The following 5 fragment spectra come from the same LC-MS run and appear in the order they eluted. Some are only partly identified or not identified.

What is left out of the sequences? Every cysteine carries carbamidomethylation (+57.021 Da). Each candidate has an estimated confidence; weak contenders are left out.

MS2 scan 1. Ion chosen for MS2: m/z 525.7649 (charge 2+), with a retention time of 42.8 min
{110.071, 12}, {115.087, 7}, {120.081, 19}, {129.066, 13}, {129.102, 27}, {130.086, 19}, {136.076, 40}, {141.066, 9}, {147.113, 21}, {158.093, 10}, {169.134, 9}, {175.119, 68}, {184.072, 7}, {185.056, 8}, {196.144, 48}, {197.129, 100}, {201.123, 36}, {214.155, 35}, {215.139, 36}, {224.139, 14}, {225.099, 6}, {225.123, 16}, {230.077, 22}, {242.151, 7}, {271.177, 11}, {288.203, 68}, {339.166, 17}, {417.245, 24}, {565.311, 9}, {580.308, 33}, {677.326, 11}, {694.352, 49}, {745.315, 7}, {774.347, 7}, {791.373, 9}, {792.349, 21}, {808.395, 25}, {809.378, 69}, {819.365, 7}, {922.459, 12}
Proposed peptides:
* QLN(+0.98)NYEIR (0.99)
Explained peaks: 175.119 y1, 288.203 y2, 417.245 y3, 580.308 y4, 694.352 y5, 809.378 y6, 922.459 y7, 242.151 b2, 158.093 y1-NH3, 271.177 y2-NH3, 677.326 y5-NH3, 791.373 y6-H2O, 792.349 y6-NH3, 224.139 b2-H2O, 225.123 b2-NH3, 339.166 b3-H2O, 745.315 b6-H2O, 214.155 a2, 230.077 int. N(+0.98)N, 136.076 imm(Y)

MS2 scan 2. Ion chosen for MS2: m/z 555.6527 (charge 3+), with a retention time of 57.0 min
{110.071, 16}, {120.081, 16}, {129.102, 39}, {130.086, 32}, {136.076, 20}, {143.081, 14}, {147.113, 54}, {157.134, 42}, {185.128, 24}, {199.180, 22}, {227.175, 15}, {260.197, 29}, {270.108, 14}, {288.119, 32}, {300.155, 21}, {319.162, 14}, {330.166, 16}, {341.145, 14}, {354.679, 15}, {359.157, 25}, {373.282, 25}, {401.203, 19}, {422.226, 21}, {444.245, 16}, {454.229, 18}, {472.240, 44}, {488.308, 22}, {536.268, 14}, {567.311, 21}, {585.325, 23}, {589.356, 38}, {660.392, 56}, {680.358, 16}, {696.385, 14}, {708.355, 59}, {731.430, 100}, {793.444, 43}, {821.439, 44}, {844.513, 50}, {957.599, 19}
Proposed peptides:
* QRHNTALLAATDLLK (0.99)
Explained peaks: 147.113 y1, 260.197 y2, 373.282 y3, 488.308 y4, 589.356 y5, 660.392 y6, 731.430 y7, 844.513 y8, 957.599 y9, 422.226 b3, 536.268 b4, 319.162 b5²⁺, 708.355 b6, 354.679 b6²⁺, 821.439 b7, 129.102 y1-H2O, 130.086 y1-NH3, 680.358 a6, 793.444 a7, 143.081 int. AA, 157.134 int. AL-CO, 185.128 int. AL, 199.180 int. LL-CO, 227.175 int. LL, 270.108 int. ATD-H2O, 288.119 int. ATD, 330.166 int. TDL, 359.157 int. AATD, 401.203 int. ATDL, 110.071 imm(H)

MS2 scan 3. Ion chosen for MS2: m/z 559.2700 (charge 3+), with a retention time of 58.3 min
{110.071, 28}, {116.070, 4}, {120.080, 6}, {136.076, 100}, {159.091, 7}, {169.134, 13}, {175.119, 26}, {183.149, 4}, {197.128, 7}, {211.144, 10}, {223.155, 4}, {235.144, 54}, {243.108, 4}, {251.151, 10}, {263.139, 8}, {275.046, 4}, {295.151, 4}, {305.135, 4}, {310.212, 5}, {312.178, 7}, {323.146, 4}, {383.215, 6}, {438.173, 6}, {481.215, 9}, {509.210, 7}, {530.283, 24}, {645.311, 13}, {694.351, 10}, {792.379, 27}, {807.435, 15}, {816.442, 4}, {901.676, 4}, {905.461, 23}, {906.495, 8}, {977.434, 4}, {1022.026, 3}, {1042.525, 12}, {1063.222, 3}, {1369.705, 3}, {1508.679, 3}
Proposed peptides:
* VYAN(+0.98)GQHLFDFAHR (0.85)
* VYANGQ(+0.98)HLFDFAHR (0.15)
The peaks do not settle the modification site.
Explained peaks, taking the likeliest candidate: 175.119 y1, 312.178 y2, 383.215 y3, 530.283 y4, 645.311 y5, 792.379 y6, 905.461 y7, 1042.525 y8, 263.139 b2, 295.151 y2-NH3, 235.144 a2, 223.155 int. HL-CO, 251.151 int. HL, 323.146 int. GQH, 438.173 int. N(+0.98)GQH, 110.071 imm(H), 120.080 imm(F), 136.076 imm(Y)

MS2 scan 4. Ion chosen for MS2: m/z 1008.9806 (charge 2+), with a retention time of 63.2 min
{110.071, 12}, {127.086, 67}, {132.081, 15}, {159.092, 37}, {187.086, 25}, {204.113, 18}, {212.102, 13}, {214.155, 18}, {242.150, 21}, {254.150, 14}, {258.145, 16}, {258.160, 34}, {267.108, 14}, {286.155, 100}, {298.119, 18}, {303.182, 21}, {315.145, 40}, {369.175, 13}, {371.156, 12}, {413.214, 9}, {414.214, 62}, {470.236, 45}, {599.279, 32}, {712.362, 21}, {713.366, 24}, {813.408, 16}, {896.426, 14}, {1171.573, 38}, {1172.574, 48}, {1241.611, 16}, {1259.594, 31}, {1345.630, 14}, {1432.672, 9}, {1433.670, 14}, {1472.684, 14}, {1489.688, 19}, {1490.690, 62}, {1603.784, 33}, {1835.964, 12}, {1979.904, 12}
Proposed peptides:
* VWQLGSSSPN(+0.98)FTLEGHEK (0.50)
* VWQLGSSSPNFTLEGHEK via the M+1 peak (0.40)
Explained peaks, taking the likeliest candidate: 413.214 y3, 470.236 y4, 599.279 y5, 712.362 y6, 813.408 y7, 1172.574 y10, 1259.594 y11, 1433.670 y13, 1490.690 y14, 1603.784 y15, 286.155 b2, 414.214 b3, 258.145 y2-H2O, 1472.684 y14-H2O, 258.160 a2, 214.155 int. QL-CO, 242.150 int. QL, 267.108 int. HE, 315.145 int. WQ, 110.071 imm(H), 159.092 imm(W)

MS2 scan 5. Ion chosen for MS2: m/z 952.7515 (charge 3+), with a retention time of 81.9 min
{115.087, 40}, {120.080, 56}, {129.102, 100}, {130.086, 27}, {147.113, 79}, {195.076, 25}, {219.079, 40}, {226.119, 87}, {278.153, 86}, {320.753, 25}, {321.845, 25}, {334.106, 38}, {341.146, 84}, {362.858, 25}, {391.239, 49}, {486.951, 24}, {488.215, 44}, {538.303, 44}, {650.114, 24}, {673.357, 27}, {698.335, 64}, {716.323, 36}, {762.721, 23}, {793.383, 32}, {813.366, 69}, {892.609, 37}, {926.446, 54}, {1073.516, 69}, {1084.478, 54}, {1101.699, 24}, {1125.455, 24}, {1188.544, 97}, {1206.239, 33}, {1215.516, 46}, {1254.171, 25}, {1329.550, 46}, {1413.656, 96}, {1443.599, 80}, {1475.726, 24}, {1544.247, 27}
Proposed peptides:
* VKEHQESMDMNNPQDFIDCFLMK (0.99)
Explained peaks: 147.113 y1, 278.153 y2, 391.239 y3, 538.303 y4, 698.335 y5, 813.366 y6, 926.446 y7, 1073.516 y8, 1188.544 y9, 1413.656 y11, 1084.478 b9, 1215.516 b10, 1329.550 b11, 1443.599 b12, 129.102 y1-H2O, 130.086 y1-NH3, 219.079 int. SM, 226.119 int. PQ, 334.106 int. SMD, 341.146 int. PQD, 488.215 int. PQDF, 716.323 int. PQDFID, 120.080 imm(F)

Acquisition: Derived from Homo sapiens. Conditions of this sample: clinical group: histologically normal; time: adult; material: liver; extract: basic reversed-phase peptide fractionation; method: basic reversed-phase fractionation, LTQ Orbitrap Elite; fraction: 17. Peptides were produced with trypsin as the protease. Fragmented using HCD.